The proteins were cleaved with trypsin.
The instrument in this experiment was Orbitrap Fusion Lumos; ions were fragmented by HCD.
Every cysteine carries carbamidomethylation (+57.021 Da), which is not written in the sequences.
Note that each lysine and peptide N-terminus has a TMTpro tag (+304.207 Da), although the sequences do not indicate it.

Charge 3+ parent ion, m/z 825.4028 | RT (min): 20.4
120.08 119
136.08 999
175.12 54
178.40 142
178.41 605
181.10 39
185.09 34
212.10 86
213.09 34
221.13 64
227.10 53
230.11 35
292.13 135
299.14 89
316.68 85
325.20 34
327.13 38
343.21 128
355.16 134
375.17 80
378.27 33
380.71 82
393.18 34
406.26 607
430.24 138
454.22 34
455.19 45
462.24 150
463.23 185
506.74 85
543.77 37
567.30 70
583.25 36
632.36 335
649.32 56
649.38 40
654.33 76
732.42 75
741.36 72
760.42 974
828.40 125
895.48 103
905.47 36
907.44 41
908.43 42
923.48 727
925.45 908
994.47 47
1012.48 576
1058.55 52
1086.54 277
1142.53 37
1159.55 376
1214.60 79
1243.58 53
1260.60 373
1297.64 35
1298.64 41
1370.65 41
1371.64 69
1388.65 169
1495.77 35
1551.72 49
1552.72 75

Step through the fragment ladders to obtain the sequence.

Precursor (3+) at m/z 825.4028: neutral mass 2473.187 Da.

With water plus a proton (19.018) as the starting point, the y ladder from the C-terminus reads:
y1 175.12: +156.10 = R
y3 343.21: +168.09 = a gap that fits A + P (order open)
y4 430.24: +87.03 = S
y5 567.30: +137.06 = H
y6 654.33: +87.03 = S
y7 741.36: +87.03 = S
y8 828.40: +87.04 = S
y9 925.45: +97.05 = P
y10 1012.48: +87.03 = S
y11 1159.55: +147.07 = F
y12 1260.60: +101.05 = T
y13 1388.65: +128.05 = Q
y14 1551.72: +163.07 = Y
Whole peptide (MH+) minus the last y ion: 922.47 = a stretch that the mass alone does not identify

For the b series, read from the N-terminus and start from a proton (1.007):
b1 406.26: +405.25 = T with the terminal +304.21
b3 632.36: +226.10 = a gap that fits E + P (order open)
b4 760.42: +128.06 = Q
b5 923.48: +163.06 = Y
b6 1086.54: +163.06 = Y
b7 1214.60: +128.06 = Q

Sequence with mass gaps: T<gap 226.10>QYYQTFSPSSSHS<gap 168.09>R.

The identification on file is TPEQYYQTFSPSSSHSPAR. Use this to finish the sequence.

226.10: PE, 226.095 by calculation
168.09: PA, 168.090 by calculation
The peptide's calculated mass is 2473.183 Da.

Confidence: confident, 99%
Annotation: F immonium at 120.08; Y immonium at 136.08; y1 at 175.12; internal-SP at 185.09; internal-QT-18 at 212.10; internal-PE at 227.10; internal-QT at 230.11; internal-QY at 292.13; internal-YY-28 at 299.14; y3-18 at 325.20; internal-YY at 327.13; y3 at 343.21; internal-PEQ at 355.16; internal-YQT-18 at 375.17; a1 at 378.27; internal-YQT at 393.18; b1 at 406.26; y4 at 430.24; y9-18^2 at 454.22; internal-QYY at 455.19; y9^2 at 463.23; y10^2 at 506.74; y5 at 567.30; internal-QYYQ at 583.25; b3 at 632.36; y6 at 654.33; a4 at 732.42; y7 at 741.36; b4 at 760.42; y8 at 828.40; a5 at 895.48; b5-18 at 905.47; y9-18 at 907.44; y9-17 at 908.43; b5 at 923.48; y9 at 925.45; y10-18 at 994.47; y10 at 1012.48; a6 at 1058.55; b6 at 1086.54; y11-17 at 1142.53; y11 at 1159.55; b7 at 1214.60; y12 at 1260.60; b8-18 at 1297.64; b8-18 isotope at 1298.64; y13-18 at 1370.65; y13-17 at 1371.64; y13 at 1388.65; y14 at 1551.72; y14 isotope at 1552.72